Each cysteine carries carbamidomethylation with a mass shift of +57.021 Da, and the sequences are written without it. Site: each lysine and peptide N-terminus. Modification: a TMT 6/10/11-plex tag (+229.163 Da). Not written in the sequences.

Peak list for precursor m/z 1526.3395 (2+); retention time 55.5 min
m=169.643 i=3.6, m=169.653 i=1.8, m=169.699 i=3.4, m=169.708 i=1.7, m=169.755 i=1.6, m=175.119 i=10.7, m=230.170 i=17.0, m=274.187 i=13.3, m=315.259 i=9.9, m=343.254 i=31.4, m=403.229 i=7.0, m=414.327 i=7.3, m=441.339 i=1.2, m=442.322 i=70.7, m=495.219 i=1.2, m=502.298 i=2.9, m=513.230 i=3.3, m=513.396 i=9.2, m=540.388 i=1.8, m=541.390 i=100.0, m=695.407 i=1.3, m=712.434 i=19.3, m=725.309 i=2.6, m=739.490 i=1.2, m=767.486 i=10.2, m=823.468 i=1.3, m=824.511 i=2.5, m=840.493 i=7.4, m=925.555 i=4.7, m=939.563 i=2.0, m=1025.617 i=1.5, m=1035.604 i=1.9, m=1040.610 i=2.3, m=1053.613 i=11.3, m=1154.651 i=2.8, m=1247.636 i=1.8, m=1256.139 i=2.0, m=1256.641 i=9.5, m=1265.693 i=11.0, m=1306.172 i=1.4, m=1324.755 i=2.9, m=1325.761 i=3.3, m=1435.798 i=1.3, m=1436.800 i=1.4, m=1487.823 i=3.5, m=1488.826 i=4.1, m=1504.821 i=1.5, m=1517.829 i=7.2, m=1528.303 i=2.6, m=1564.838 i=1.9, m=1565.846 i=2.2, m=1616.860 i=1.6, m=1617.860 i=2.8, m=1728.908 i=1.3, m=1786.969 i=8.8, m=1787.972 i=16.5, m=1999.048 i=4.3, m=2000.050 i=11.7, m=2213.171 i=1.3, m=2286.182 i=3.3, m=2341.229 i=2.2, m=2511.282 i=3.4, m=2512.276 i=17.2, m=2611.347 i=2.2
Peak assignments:
175.12,y1 +R
274.19,y2 +V
403.23,y3 +E
502.30,y4 +V
712.43,y6 +PL
840.49,y7 +Q
939.56,y8 +V
1040.61,y9 +T
1154.65,y10 +N
1324.76,y12 +GL
1487.82,y13 +Y
1616.86,y14 +E
1786.97,y16 +GL
1999.05,y18 +PD
2511.28,y23
1256.14,y23++
343.25,b1 +L
442.32,b2 +V
541.39,b3 +V
767.49,b5 +PE
824.51,b6 +G
925.56,b7 +T
1053.61,b8 +Q
1265.69,b10 +PD
1435.80,b12 +GL
1564.84,b13 +E
695.41,y6-NH3
823.47,y7-NH3
1247.64,y23-NH3++
1035.60,b8-H2O
315.26,a1
414.33,a2
513.40,a3
739.49,a5
1025.62,a8
1517.83,prec-NH3++
513.23,int. PEGTQ
230.17,intact tag
1325.76,y12 13C
1436.80,b12 13C
1488.83,y13 13C
1565.85,b13 13C
1617.86,y14 13C
1787.97,y16 13C
Suggested sequence: LVVPEGTQPDGLEYGLNTVQPLVEVR
Match probability: 0.99
PTMs: only the fixed ones
Calculated mass: 3050.6491 Da
Error: +5.0 ppm
Bonds covered: 20 of 25
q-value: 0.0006
Protein: Bacteriocin (DQK91_03030, A0A6P1ZMJ8)
Position in protein: 55-80
Organism: Oceanidesulfovibrio marinus

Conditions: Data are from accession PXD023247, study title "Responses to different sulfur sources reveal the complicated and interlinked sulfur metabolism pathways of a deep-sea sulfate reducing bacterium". Species sampled: Oceanidesulfovibrio marinus. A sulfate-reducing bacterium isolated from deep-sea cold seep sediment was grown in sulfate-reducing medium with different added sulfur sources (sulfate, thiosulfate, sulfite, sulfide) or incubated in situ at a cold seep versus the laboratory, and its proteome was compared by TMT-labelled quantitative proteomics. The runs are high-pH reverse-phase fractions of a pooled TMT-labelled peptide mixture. Protease used: trypsin. Which instrument and fragmentation? Q Exactive Plus and HCD.